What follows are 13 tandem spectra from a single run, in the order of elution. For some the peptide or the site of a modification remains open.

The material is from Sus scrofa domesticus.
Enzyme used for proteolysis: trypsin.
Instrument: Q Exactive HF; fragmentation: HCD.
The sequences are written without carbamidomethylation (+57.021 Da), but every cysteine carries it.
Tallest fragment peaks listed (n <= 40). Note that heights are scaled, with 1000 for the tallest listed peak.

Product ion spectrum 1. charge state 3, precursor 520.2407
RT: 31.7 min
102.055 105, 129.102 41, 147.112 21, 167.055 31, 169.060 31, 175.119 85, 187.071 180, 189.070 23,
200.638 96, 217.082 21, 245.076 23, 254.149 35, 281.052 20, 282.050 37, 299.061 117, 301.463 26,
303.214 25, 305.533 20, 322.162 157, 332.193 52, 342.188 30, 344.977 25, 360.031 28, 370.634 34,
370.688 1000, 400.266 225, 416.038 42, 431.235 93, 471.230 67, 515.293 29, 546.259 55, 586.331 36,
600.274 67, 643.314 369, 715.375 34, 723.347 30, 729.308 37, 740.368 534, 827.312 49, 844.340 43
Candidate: (+43.01)-RAAEEEDEADPKR
Confidence in the match: 80%
Runners-up: something else, probability 20%
Marked peaks: 175.12 = y1, 303.21 = y2, 400.27 = y3, 200.64 = y3(2+), 515.29 = y4, 586.33 = y5, 715.38 = y6, 342.19 = b3, 471.23 = b4, 600.27 = b5, 844.34 = b7, 827.31 = b7-NH3, 102.06 = imm. E

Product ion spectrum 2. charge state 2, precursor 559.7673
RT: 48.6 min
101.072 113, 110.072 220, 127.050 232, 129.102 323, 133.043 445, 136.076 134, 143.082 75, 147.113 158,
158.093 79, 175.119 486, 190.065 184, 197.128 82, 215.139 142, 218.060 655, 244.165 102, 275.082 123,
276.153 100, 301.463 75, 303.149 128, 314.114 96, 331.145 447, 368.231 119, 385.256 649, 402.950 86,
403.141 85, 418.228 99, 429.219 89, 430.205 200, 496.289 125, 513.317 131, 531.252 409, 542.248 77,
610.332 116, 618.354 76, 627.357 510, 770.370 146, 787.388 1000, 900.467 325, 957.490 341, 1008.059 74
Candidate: CGLCNQPIR isolated at M+1
Confidence in the match: 99%
Marked peaks: 175.12 = y1, 385.26 = y3, 513.32 = y4, 627.36 = y5, 787.39 = y6, 900.47 = y7, 957.49 = y8, 218.06 = b2, 331.15 = b3, 158.09 = y1-NH3, 368.23 = y3-NH3, 496.29 = y4-NH3, 610.33 = y5-NH3, 133.04 = a1, 190.07 = a2, 303.15 = a3, 275.08 = CN internal, 403.14 = CNQ internal, 101.07 = imm. Q

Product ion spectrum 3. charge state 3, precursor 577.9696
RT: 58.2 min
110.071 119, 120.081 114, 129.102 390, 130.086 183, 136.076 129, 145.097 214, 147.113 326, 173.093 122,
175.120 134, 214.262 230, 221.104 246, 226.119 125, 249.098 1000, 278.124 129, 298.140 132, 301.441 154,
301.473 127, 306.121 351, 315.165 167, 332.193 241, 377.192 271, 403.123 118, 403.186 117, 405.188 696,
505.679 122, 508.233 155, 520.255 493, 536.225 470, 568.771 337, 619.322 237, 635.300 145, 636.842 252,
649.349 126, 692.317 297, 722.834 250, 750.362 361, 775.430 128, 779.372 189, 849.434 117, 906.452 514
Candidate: GGVTGSPEASIAGSKGDLK isolated at M+1
Confidence in the match: 60%
Runners-up: something else, probability 40%
Marked peaks: 147.11 = y1, 775.43 = y8, 636.84 = y13(2+), 315.17 = b4, 129.10 = y1-H2O, 130.09 = y1-NH3

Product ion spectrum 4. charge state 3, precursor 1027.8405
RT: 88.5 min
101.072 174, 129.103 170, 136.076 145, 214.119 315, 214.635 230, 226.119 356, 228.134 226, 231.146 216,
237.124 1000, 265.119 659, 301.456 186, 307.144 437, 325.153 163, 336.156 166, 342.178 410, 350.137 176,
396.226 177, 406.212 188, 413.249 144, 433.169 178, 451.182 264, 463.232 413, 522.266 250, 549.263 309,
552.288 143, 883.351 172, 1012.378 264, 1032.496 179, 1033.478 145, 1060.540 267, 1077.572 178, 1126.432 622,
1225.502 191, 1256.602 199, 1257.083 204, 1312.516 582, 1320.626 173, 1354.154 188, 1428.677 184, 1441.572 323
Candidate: GGVQVQGVDVSSSLGHGAVEGQGPSLESGSNGK isolated at M+1
Confidence in the match: 60%
Runners-up: something else, probability 40%
Marked peaks: 549.26 = y6, 1032.50 = y11, 1256.60 = y27(2+), 1320.63 = y28(2+), 214.12 = b3, 342.18 = b4, 129.10 = y1-H2O, 325.15 = b4-NH3, 101.07 = imm. Q

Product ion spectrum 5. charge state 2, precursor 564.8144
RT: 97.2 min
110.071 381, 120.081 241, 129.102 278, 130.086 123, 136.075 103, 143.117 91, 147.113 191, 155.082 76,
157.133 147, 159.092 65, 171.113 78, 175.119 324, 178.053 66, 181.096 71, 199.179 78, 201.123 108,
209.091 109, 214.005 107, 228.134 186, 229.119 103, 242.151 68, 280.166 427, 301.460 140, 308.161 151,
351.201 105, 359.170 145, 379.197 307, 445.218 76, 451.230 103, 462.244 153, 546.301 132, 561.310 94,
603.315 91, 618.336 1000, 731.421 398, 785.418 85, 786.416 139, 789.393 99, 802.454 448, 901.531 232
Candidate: EPVALGVWTR isolated at M+1
Confidence in the match: 99%
Marked peaks: 175.12 = y1, 462.24 = y3, 561.31 = y4, 618.34 = y5, 731.42 = y6, 802.45 = y7, 901.53 = y8, 445.22 = y3-NH3, 785.42 = y7-NH3, 209.09 = b2-H2O, 308.16 = b3-H2O, 379.20 = b4-H2O, 143.12 = VA-CO internal, 171.11 = VA internal, 242.15 = ALG internal, 159.09 = imm. W, 786.42 = y7-NH3+i

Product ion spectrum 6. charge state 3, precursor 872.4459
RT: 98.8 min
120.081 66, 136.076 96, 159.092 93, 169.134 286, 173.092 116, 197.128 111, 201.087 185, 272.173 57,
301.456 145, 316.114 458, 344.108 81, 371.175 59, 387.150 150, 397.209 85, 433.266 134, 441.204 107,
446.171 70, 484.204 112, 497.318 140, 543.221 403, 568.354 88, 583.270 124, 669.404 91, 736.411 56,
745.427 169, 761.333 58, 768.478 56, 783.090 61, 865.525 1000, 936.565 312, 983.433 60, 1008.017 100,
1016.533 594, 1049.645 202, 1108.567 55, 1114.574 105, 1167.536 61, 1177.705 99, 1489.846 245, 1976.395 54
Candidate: AEDAPVPSWGDPNTQLAPVTAPKPR isolated at M+1
Confidence in the match: 99%
Marked peaks: 272.17 = y2, 497.32 = y4, 568.35 = y5, 669.40 = y6, 768.48 = y7, 865.53 = y8, 433.27 = y8(2+), 936.57 = y9, 1049.65 = y10, 1177.71 = y11, 1489.85 = y14, 745.43 = y14(2+), 1016.53 = y19(2+), 201.09 = b2, 316.11 = b3, 387.15 = b4, 484.20 = b5, 583.27 = b6, 1008.02 = y19-NH3(2+), 173.09 = a2, 169.13 = PV-CO internal, 197.13 = PV internal, 543.22 = PSWGD internal, 159.09 = imm. W

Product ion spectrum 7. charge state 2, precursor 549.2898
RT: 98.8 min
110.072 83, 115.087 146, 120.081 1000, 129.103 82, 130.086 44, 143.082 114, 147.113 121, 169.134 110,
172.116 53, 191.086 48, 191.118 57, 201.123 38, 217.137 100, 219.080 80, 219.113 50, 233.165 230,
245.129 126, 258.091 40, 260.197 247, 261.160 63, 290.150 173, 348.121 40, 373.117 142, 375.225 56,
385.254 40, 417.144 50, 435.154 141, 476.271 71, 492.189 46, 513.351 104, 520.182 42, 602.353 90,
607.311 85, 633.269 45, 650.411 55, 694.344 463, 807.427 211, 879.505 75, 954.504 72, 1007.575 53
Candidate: AAFLSMTDIK isolated at M+1
Confidence in the match: 99%
Marked peaks: 147.11 = y1, 260.20 = y2, 375.23 = y3, 476.27 = y4, 607.31 = y5, 694.34 = y6, 807.43 = y7, 954.50 = y8, 143.08 = b2, 290.15 = b3, 129.10 = y1-H2O, 130.09 = y1-NH3, 115.09 = a2, 191.09 = SM-CO internal, 191.12 = AF-CO internal, 201.12 = LS internal, 219.08 = SM internal, 219.11 = AF internal, 233.17 = FL-CO internal, 261.16 = FL internal, 348.12 = MTD internal, 435.15 = SMTD internal, 120.08 = imm. F

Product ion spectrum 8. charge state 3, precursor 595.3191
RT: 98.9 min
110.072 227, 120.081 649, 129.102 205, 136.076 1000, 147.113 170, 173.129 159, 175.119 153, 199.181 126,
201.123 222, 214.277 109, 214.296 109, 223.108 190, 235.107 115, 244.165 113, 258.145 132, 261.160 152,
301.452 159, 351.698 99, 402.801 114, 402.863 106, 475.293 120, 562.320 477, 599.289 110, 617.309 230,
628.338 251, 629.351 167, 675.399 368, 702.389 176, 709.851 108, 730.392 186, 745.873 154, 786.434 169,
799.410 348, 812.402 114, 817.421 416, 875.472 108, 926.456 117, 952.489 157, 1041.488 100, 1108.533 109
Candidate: MRLESLSYQLSSLQK isolated at M+1
Confidence in the match: 99%
Marked peaks: 147.11 = y1, 475.29 = y4, 562.32 = y5, 675.40 = y6, 201.12 = b3(2+), 617.31 = b5, 730.39 = b6, 817.42 = b7, 1108.53 = b9, 129.10 = y1-H2O, 258.15 = y2-NH3, 786.43 = y7-NH3, 599.29 = b5-H2O, 799.41 = b7-H2O, 745.87 = b13-H2O(2+), 136.08 = imm. Y

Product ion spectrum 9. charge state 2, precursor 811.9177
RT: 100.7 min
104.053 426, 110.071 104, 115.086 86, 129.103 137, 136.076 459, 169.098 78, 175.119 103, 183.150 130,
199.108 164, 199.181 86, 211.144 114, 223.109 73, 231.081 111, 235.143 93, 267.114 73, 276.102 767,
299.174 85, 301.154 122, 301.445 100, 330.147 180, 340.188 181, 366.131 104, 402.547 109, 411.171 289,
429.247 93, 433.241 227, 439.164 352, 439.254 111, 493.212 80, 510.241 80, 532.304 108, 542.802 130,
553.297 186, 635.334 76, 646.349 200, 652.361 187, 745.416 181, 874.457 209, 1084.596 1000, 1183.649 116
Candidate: SGMYVPIEVNVSAQK isolated at M+1
Confidence in the match: 99%
Marked peaks: 433.24 = y4, 532.30 = y5, 646.35 = y6, 745.42 = y7, 874.46 = y8, 1084.60 = y10, 542.80 = y10(2+), 1183.65 = y11, 276.10 = b3, 439.16 = b4, 129.10 = y1-H2O, 411.17 = a4, 183.15 = PI-CO internal, 211.14 = PI internal, 340.19 = PIE internal, 439.25 = VPIE internal, 553.30 = PIEVN internal, 652.36 = PIEVNV internal, 104.05 = imm. M, 136.08 = imm. Y

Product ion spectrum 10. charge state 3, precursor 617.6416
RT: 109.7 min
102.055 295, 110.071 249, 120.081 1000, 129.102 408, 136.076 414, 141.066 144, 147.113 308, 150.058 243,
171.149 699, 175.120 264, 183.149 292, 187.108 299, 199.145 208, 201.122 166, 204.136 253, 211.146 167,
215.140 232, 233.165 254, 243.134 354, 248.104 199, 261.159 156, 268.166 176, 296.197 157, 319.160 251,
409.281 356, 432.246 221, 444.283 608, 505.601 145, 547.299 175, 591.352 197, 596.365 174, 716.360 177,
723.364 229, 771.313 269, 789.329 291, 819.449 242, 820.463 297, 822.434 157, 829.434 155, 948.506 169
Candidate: KDEEEGTIEDLFPTVK isolated at M+1
Confidence in the match: 90%
Marked peaks: 147.11 = y1, 444.28 = y4, 591.35 = y5, 948.51 = y8, 789.33 = b7, 129.10 = y1-H2O, 771.31 = b7-H2O, 102.06 = imm. E, 120.08 = imm. F

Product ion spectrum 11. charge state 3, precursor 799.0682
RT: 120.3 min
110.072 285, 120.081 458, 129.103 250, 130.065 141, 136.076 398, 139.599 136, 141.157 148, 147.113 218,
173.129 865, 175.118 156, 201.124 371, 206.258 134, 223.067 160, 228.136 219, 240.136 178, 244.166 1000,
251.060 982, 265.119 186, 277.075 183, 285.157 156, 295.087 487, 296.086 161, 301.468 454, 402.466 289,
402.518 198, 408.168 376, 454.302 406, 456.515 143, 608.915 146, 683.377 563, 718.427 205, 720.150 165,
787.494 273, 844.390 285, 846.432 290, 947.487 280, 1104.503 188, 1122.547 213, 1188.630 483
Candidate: YTPTQQGTMQVLVTYGGDPIPK isolated at M+1
Confidence in the match: 50%
Runners-up: YTPTQQGTMQ(+0.98)VLVTYGGDPIPK, probability 15%; YTPTQQ(+0.98)GTMQVLVTYGGDPIPK, probability 10%; YTPTQ(+0.98)QGTMQVLVTYGGDPIPK, probability 10%
Either deamidation, or the instrument picked a heavier isotope.
Marked peaks (best match): 147.11 = y1, 244.17 = y2, 454.30 = y4, 683.38 = y7, 846.43 = y8, 947.49 = y9, 265.12 = b2, 129.10 = y1-H2O, 136.08 = imm. Y

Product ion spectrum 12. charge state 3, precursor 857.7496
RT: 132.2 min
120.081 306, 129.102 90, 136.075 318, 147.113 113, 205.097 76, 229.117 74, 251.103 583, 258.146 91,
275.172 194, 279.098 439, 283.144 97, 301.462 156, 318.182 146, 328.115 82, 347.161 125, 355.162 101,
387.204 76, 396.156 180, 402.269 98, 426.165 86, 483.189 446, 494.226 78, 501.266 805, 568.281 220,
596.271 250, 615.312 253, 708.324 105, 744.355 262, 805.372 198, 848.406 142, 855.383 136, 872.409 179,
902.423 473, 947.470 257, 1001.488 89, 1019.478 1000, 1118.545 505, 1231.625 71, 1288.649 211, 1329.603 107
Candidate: RPCFSSLVLDETYVPPPFSDDK isolated at M+2
Confidence in the match: 90%
Marked peaks: 147.11 = y1, 708.32 = y6, 805.37 = y7, 902.42 = y8, 1001.49 = y9, 848.41 = b7, 947.47 = b8, 129.10 = y1-H2O, 120.08 = imm. F, 136.08 = imm. Y

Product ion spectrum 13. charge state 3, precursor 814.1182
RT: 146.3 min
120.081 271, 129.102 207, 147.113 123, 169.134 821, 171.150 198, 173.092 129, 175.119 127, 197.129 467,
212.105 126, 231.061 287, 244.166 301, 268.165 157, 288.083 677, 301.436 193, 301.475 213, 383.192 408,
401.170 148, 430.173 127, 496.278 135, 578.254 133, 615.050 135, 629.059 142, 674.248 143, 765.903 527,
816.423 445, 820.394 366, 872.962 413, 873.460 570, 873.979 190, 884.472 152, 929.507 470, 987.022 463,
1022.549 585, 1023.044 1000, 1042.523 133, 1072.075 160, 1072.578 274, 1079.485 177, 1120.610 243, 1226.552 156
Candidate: VVPVADIITPNQFEAELLTGRR isolated at M+2
Confidence in the match: 90%
Marked peaks: 175.12 = y1, 765.90 = y13(2+), 816.42 = y14(2+), 872.96 = y15(2+), 929.51 = y16(2+), 987.02 = y17(2+), 1022.55 = y18(2+), 1072.08 = y19(2+), 1120.61 = y20(2+), 171.15 = a2, 268.17 = PVA internal, 383.19 = PVAD internal, 496.28 = PVADI internal, 120.08 = imm. F, 873.46 = y15(2+)+i, 1023.04 = y18(2+)+i, 1072.58 = y19(2+)+i